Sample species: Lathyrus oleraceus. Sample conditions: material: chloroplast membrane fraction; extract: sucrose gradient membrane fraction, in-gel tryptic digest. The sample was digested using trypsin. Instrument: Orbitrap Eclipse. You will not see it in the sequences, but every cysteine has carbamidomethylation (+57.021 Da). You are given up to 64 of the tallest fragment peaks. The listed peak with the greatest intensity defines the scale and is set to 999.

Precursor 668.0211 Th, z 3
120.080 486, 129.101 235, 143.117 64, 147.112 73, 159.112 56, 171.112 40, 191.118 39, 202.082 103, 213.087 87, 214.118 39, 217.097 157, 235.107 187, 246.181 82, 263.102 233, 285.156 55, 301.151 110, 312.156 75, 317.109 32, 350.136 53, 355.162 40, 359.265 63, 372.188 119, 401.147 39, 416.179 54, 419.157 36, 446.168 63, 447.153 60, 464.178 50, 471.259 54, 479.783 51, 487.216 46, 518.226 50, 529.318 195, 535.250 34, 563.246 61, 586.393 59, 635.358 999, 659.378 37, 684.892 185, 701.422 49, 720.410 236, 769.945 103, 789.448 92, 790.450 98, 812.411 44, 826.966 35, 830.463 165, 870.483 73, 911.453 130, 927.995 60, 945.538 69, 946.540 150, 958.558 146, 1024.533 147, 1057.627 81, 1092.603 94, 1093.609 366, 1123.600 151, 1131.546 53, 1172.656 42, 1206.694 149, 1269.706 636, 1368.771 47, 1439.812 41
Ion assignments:
- y1 +K, 147.112
- y2 +V, 246.181
- y3 +L, 359.265
- y5 +QV, 586.393
- y6 +D, 701.422
- y7 +E, 830.463
- y8 +K, 958.558
- y8^2, 479.783
- y9 +V, 1057.627
- y9^2, 529.318
- y10 +D, 1172.656
- y11 +P, 1269.706
- y11^2, 635.358
- y12 +V, 1368.771
- y12^2, 684.892
- y13 +A, 1439.812
- y13^2, 720.410
- y14^2 +V, 769.945
- y15^2 +N, 826.966
- y16^2 +S, 870.483
- y17^2 +D, 927.995
- b2 +FD, 263.102
- b3 +S, 350.136
- b4 +N, 464.178
- b5 +V, 563.246
- y1-H2O, 129.101
- b4-H2O, 446.168
- b4-NH3, 447.153
- a2, 235.107
- a5, 535.250
- internal VA-CO, 143.117
- internal VA, 171.112
- internal SN, 202.082
- internal PD, 213.087
- internal NV, 214.118
- internal NVA, 285.156
- internal SNV, 301.151
- internal VPD, 312.156
- internal DSN, 317.109
- internal SNVA, 372.188
- internal DSNV, 416.179
- Imm-F, 120.080
Candidate sequences:
1) FDSNVAVPDVKEDQVLVK (confidence 99%)
Precursor mass error: -0.2 ppm
Intensity explained: 73%
Source protein: Enoyl reductase (ER) domain-containing protein (KIW84_043701, A0A9D4XEI3)
Residues the ladder does not order: Q14-V15